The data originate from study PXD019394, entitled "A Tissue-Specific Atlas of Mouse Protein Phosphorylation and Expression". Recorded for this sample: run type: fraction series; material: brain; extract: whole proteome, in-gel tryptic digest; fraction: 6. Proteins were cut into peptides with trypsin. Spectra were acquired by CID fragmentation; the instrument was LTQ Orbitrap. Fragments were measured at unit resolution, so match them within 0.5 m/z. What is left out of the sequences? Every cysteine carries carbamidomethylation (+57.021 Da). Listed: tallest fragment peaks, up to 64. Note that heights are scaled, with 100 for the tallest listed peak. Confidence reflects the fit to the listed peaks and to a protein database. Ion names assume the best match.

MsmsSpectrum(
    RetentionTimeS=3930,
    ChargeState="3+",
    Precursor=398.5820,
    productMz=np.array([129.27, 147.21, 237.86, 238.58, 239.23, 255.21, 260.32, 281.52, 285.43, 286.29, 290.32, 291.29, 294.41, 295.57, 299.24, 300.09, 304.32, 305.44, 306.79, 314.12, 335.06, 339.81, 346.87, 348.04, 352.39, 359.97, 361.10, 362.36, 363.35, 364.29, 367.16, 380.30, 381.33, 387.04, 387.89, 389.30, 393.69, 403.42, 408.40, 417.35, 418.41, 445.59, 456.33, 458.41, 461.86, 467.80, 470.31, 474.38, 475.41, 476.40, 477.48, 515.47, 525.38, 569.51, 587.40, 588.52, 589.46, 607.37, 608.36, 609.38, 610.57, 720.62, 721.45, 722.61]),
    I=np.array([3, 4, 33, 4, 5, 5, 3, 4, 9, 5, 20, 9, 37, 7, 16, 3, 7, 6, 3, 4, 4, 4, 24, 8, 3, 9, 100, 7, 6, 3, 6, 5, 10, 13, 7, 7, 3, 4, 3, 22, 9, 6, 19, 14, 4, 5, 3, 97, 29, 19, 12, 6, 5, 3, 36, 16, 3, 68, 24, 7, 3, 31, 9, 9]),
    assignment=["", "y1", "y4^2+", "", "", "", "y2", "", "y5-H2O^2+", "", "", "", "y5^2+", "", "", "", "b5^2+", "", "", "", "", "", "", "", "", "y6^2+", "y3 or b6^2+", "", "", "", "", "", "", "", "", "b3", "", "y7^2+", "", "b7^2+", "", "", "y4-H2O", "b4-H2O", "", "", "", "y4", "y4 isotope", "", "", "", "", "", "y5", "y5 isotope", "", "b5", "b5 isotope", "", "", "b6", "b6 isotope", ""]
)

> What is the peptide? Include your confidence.
KFLSMLLTLK - very strong

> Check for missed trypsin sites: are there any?
1: after K1.